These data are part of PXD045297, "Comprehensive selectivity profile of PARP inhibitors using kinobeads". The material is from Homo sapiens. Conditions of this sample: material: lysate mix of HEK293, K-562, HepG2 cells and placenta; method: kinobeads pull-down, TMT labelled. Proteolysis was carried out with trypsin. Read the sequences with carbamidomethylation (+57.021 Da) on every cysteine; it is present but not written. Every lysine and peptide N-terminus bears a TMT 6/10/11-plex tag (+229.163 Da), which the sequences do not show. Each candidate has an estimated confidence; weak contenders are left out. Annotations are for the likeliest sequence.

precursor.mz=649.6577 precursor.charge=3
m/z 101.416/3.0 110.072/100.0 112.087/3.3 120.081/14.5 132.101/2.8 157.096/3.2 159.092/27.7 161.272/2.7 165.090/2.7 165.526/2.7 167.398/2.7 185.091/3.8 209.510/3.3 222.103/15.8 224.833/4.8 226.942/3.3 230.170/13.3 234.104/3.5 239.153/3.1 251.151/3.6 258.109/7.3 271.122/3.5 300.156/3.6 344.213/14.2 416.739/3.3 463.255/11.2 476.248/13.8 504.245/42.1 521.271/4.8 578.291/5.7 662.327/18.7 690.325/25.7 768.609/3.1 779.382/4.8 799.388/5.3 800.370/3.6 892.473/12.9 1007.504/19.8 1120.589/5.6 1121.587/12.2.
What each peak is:
| m/z | ion |
|---|---|
| 132.101 | y1 +L |
| 463.255 | y4 +PSF |
| 892.473 | y8 |
| 1007.504 | y9 +D |
| 1120.589 | y10 +L |
| 344.213 | b1 +N |
| 504.245 | b2 +C |
| 690.325 | b3 +W |
| 476.248 | a2 |
| 662.327 | a3 |
| 157.096 | PS-CO internal |
| 185.091 | PS internal |
| 251.151 | HL internal |
| 258.109 | DAA internal |
| 300.156 | LDA internal |
| 110.072 | imm H |
| 112.087 | imm R-NH3 |
| 120.081 | imm F |
| 159.092 | imm W |
| 230.170 | intact tag |
Top candidate: NCWHLDAAMRPSFL
Reliability: 0.99
Modifications: only the fixed ones
Formula: C84[13C]4H132N23[15N]O22S2
Theoretical neutral mass: 1945.9494 Da
Precursor mass error: +1.0 ppm
Intensity explained: 79%
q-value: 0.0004
From protein: Tyrosine-protein kinase CSK (CSK, P41240)
Position in protein: 421-434
Organism: Homo sapiens
Cleavage: one end was not made by the enzyme
Order not shown by the fragments: A7-R10, P11-F13